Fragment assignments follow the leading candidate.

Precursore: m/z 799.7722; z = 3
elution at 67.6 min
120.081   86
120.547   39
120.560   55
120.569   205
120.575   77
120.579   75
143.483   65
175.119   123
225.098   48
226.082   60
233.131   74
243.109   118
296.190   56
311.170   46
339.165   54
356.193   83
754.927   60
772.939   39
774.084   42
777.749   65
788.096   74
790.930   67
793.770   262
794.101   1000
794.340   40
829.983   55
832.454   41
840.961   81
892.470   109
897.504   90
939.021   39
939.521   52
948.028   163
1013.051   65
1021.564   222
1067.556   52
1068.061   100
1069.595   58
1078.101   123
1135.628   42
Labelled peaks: 175.119 y1; 296.190 y4++; 754.927 y12++; 840.961 y14++; 897.504 y15++; 948.028 y16++; 1021.564 y17++; 1078.101 y18++; 243.109 b2; 356.193 b3; 832.454 y14-NH3++; 939.021 y16-H2O++; 939.521 y16-NH3++; 1013.051 y17-NH3++; 1069.595 y18-NH3++; 225.098 b2-H2O; 226.082 b2-NH3; 339.165 b3-NH3; 793.770 p-H2O+++; 794.101 p-NH3+++; 120.081 imm F
Top hit: QNLFTLTAGVRVEVYDIFRR (0.90)
Mods: none
Formula: C109H173N31O30
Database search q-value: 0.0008
Protein match: Condensin complex subunit 1 (dpy-28, Q9U2M1)
Residues: 542-561
Species: Caenorhabditis elegans
Observed mass: 2396.295 Da

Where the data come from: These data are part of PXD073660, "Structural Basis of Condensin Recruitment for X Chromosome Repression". In terms of species, the sample is from Caenorhabditis elegans. Sample conditions: treatment: BS3 cross-linking; dose: 0.5 mM BS3; extract: in-gel trypsin digest of cross-linked bands. Proteins were proteolysed with trypsin. Acquisition was done on Orbitrap Ascend.